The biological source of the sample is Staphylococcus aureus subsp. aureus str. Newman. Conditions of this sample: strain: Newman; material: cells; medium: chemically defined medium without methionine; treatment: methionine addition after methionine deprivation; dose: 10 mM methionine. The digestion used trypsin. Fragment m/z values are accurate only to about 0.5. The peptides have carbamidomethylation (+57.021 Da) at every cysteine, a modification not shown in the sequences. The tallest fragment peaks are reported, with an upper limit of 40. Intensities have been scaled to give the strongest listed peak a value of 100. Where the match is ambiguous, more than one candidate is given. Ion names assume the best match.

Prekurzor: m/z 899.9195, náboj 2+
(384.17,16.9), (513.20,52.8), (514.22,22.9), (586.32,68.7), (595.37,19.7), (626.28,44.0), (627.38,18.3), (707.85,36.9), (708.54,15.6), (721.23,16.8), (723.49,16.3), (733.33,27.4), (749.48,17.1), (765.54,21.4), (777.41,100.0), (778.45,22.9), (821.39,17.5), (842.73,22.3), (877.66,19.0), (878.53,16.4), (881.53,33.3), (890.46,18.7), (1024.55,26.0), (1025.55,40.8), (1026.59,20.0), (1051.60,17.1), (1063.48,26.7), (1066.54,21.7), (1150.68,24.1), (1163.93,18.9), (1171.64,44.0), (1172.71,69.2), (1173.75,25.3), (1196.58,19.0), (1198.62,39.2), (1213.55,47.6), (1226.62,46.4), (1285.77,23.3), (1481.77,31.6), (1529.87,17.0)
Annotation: {"y5": 586.32, "y6 +F": 733.33, "y9 +CGL": 1063.48, "y10 +Y": 1226.62, "y13²⁺ +PMV": 777.41, "b9": 1066.54, "b10 +F": 1213.55, "b10-NH3": 1196.58}
Assignment: MNPMVYCGLFPIDNK (90%)
Modified residues: only the fixed ones
Formula: C80H123N19O22S3
Precursor mass error: -0.4 ppm
Explained intensity: 30%
Backbone bonds with an ion: 5 of 14
Protein: Elongation factor 4 (lepA, A6QHC7)
Species: Staphylococcus aureus
Observed mass: 1797.824 Da
Stretches of unproven order: M1-N2, P3-V5, C7-L9, P11-K15